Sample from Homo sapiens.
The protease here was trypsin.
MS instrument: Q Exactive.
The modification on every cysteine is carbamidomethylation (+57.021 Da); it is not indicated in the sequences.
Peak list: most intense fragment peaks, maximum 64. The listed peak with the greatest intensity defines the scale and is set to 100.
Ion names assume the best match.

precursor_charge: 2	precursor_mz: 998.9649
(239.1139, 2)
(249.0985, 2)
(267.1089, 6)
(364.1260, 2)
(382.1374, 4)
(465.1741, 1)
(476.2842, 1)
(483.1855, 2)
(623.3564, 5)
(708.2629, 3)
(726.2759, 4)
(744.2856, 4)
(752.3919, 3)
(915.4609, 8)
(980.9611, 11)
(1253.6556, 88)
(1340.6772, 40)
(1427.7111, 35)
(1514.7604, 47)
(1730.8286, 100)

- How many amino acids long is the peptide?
  It has 17 residues.

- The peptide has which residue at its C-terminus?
  Arginine, written R.

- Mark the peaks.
    476.28 y4
  623.36 y5
  752.39 y6
  915.46 y7
  1253.66 y10
  1340.68 y11
  1427.71 y12
  1514.76 y13
  1730.83 y15
  267.11 b2
  382.14 b3
  483.19 b4
  744.29 b7
  249.10 b2-H2O
  364.13 b3-H2O
  465.17 b4-H2O
  726.28 b7-H2O
  239.11 a2

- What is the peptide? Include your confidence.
  HEN[+0.9840]TSSSPIQYEFSLTR
ID confidence: 99%

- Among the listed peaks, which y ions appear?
  y4, y5, y6, y7, y10, y11, y12, y13 and y15.

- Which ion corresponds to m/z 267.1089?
  Ion: b2. m/z: 267.1089. Corresponds to the first 2 residues (HE), charge 1+.

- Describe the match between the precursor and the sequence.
  The calculated m/z is 998.9660, so the error is -1.1 ppm.

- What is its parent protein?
  Thy-1 membrane glycoprotein (THY1, P04216), residues 40 to 56.